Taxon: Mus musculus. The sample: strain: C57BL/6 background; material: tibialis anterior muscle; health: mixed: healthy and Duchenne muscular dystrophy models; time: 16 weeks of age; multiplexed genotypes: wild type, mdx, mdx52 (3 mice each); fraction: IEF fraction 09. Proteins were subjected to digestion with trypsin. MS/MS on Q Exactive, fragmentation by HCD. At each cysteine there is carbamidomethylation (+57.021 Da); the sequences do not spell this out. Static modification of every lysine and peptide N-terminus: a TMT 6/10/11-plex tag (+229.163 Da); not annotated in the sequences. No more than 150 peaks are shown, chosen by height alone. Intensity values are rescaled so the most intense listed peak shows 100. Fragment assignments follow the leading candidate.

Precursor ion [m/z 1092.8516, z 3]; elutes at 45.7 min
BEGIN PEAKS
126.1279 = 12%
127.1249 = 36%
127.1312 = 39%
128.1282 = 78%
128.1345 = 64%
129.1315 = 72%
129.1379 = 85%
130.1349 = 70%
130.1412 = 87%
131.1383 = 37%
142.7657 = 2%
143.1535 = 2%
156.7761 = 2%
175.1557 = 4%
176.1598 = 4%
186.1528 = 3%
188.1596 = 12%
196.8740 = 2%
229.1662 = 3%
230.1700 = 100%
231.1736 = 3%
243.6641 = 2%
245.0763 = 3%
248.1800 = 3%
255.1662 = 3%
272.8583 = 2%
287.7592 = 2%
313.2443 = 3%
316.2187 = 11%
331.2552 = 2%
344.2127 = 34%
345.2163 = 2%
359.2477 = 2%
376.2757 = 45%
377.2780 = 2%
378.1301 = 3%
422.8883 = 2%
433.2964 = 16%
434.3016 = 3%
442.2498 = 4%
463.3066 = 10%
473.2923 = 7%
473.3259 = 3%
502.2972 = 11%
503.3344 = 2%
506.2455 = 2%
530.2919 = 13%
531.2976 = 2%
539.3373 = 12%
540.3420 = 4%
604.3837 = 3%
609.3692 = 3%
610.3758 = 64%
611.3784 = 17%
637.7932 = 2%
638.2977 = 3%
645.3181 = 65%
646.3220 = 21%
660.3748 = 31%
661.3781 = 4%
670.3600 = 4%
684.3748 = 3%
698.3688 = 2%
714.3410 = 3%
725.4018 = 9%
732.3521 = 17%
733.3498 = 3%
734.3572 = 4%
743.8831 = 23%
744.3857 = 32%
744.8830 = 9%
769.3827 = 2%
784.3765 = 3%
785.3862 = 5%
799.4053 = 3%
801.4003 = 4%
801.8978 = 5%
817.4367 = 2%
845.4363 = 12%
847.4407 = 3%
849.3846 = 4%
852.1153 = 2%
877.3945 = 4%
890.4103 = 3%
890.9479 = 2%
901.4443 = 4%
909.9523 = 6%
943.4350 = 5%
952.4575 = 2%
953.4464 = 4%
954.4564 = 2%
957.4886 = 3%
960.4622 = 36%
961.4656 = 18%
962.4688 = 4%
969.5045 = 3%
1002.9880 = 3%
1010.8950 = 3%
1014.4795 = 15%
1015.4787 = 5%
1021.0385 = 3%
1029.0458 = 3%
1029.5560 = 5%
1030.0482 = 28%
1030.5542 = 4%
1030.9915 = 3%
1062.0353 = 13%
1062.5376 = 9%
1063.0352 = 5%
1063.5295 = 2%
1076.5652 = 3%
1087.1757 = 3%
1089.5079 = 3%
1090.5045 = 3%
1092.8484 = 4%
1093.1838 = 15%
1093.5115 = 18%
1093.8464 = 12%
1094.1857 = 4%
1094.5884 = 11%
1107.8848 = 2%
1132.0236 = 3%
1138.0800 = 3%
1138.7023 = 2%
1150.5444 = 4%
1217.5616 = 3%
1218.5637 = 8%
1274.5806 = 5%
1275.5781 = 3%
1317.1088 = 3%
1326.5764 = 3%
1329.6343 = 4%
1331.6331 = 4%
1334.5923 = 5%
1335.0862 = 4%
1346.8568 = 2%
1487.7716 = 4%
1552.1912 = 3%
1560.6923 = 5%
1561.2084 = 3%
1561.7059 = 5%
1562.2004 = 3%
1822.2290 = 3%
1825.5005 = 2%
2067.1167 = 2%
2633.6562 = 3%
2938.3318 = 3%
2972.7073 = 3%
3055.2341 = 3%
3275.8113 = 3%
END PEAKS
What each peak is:
m/z 376.28: y1 +K
m/z 539.34: y2 +Y
m/z 610.38: y3 +A
m/z 725.40: y4 +D
m/z 1014.48: y6 +CE
m/z 743.88: y8 2+ +KD
m/z 801.40: y9 2+ +D
m/z 952.46: y12 2+ +CAA
m/z 344.21: b1 +N
m/z 530.29: b2 +W
m/z 645.32: b3 +D
m/z 732.35: b4 +S
m/z 845.44: b5 +L
m/z 960.46: b6 +D
m/z 1089.51: b7 +E
m/z 1217.56: b8 +Q
m/z 1274.58: b9 +G
m/z 359.25: y1-NH3
m/z 714.34: b4-H2O
m/z 943.44: b6-NH3
m/z 316.22: a1
m/z 502.30: a2
m/z 817.44: a5
m/z 1087.18: precursor-NH3 3+
m/z 1092.85: precursor 3+
m/z 245.08: int DE
m/z 473.29: int DK
m/z 230.17: whole tag
m/z 126.13: reporter ion
m/z 127.12: reporter ion
m/z 127.13: reporter ion
m/z 128.13: reporter ion
m/z 128.13: reporter ion
m/z 129.13: reporter ion
m/z 129.14: reporter ion
m/z 130.13: reporter ion
m/z 130.14: reporter ion
m/z 131.14: reporter ion
m/z 231.17: whole tag M+1
m/z 345.22: b1 M+1
m/z 377.28: y1 M+1
m/z 531.30: b2 M+1
m/z 540.34: y2 M+1
m/z 611.38: y3 M+1
m/z 646.32: b3 M+1
m/z 733.35: b4 M+1
m/z 744.39: y8 2+ M+1
m/z 744.88: y8 2+ M+2
m/z 801.90: y9 2+ M+1
m/z 961.47: b6 M+1
m/z 962.47: b6 M+2
m/z 1015.48: y6 M+1
m/z 1090.50: b7 M+1
m/z 1093.18: precursor 3+ M+1
m/z 1093.51: precursor 3+ M+2
m/z 1093.85: precursor 3+ M+3
m/z 1275.58: b9 M+1
Proposed sequence: NWDSLDEQGVCAADKDCEDAYK
Match confidence: 99%
PTMs: only the fixed ones; Elemental formula: C130[13C]12H217N32[15N]3O49S2; Monoisotopic mass: 3275.5319 Da; Explained intensity: 76%; From protein: Mitochondrial tRNA-specific 2-thiouridylase 1 (Trmu, Q9DAT5); Protein's organism: Mus musculus; Observed mass: 3275.533 Da